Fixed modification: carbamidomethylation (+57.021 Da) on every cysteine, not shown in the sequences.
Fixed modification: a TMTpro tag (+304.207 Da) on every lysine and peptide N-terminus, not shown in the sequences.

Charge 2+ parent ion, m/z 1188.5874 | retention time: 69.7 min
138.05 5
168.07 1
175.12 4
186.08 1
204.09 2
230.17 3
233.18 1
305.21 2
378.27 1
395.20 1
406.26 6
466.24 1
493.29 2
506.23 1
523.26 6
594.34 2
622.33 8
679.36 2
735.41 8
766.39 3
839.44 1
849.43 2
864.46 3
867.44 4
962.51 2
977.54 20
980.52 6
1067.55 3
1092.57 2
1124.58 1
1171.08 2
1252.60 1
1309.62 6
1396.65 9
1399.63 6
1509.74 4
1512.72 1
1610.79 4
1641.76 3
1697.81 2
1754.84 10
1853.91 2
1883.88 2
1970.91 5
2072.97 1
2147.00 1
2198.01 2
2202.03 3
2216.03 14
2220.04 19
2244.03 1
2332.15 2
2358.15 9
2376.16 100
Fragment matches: {"y1": 175.12, "cleaved tag": 305.21, "a1": 378.27, "y3": 395.20, "b1": 406.26, "y4": 466.24, "b2": 493.29, "y5-NH3": 506.23, "y5": 523.26, "a3": 594.34, "b3": 622.33, "b4": 679.36, "y7": 735.41, "b5": 766.39, "a6": 839.44, "y8": 864.46, "b6": 867.44, "b7-H2O": 962.51, "y9": 977.54, "b7": 980.52, "b8": 1067.55, "y10": 1092.57, "b9": 1124.58, "y11": 1252.60, "y12": 1309.62, "y13": 1396.65, "b11": 1399.63, "y14": 1509.74, "b12": 1512.72, "y15": 1610.79, "b13": 1641.76, "y16": 1697.81, "b14": 1754.84, "b15": 1853.91, "y18": 1883.88, "y19": 1970.91, "precursor": 2376.16}
Likeliest peptide: TSEGSTLSGCDIELVGAGYR [confident]
Modifications: only the fixed ones; Precursor error: +0.1 ppm; Share of listed intensity explained: 78%; Peptide ends: one end was not made by the enzyme

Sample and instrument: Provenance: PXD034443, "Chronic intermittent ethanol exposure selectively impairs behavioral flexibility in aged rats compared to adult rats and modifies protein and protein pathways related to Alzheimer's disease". Sample origin: Rattus norvegicus. The sample: material: hippocampus; time: young adult (8 weeks old at start); tmt mix: ethanol gavage and water gavage rats; fraction: 15. The enzyme used for digestion was trypsin. The data come from Q Exactive HF.